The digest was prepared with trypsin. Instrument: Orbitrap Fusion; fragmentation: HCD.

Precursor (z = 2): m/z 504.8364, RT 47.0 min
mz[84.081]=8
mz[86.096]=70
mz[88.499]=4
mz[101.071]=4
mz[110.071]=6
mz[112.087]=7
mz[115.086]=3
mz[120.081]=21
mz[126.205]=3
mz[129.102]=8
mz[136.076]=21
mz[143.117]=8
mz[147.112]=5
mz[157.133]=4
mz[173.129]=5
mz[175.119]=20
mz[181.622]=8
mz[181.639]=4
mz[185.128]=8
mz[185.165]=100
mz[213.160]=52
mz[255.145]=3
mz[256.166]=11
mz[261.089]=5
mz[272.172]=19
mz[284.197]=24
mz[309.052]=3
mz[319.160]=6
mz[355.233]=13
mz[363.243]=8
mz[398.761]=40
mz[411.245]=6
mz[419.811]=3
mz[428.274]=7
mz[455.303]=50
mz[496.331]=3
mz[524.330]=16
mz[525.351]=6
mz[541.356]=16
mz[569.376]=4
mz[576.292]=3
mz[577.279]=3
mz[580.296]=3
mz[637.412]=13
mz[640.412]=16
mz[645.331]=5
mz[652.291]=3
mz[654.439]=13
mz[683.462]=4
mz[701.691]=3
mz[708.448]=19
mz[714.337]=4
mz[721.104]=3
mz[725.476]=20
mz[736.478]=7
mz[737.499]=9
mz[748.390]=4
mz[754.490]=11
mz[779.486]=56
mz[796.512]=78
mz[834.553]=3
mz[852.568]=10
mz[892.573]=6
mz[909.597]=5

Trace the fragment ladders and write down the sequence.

Precursor neutral mass is 1007.658 Da (m/z 504.8364, charge state 2+).

Series: y; read from: C-terminus; start: water plus a proton (19.018):
y1 175.119: +156.101 = R
y2 272.172: +97.053 = P
y3 428.274: +156.102 = R
y4 541.356: +113.082 = L/I
y5 654.439: +113.083 = L/I
y6 725.476: +71.037 = A
y7 796.512: +71.036 = A
y8 909.597: +113.085 = L/I
Remainder from the last y ion to MH+: 99.07 = V

b ladder, starting at 1.007 for a proton, read from the N-terminus:
b2 213.160: +212.153 = a gap (could be L/I + V, in either order)
b3 284.197: +71.037 = A
b4 355.233: +71.036 = A
b? 737.499: +382.266 = residues left unassigned
b? 834.553: +97.054 = P
Gap from the last b ion to MH+ - H2O: 156.10 = R

Match: VIAALLRPR, calculated mass 1007.660 Da. The mass differences alone cannot distinguish L from I.

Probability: 0.99
Peaks accounted for:
| m/z | ion |
|---|---|
| 86.096 | imm. L/I |
| 112.087 | imm. R-NH3 |
| 157.133 | int(IA-CO) |
| 175.119 | y1 |
| 185.128 | int(IA) |
| 185.165 | a2 |
| 213.160 | b2 |
| 255.145 | y2-NH3 |
| 256.166 | int(IAA) |
| 272.172 | y2 |
| 284.197 | b3 |
| 355.233 | b4 |
| 363.243 | y6²⁺ |
| 398.761 | y7²⁺ |
| 411.245 | y3-NH3 |
| 428.274 | y3 |
| 455.303 | y8²⁺ |
| 496.331 | precursor-NH3²⁺ |
| 524.330 | y4-NH3 |
| 541.356 | y4 |
| 637.412 | y5-NH3 |
| 654.439 | y5 |
| 708.448 | y6-NH3 |
| 725.476 | y6 |
| 737.499 | b7 |
| 779.486 | y7-NH3 |
| 796.512 | y7 |
| 834.553 | b8 |
| 892.573 | y8-NH3 |
| 909.597 | y8 |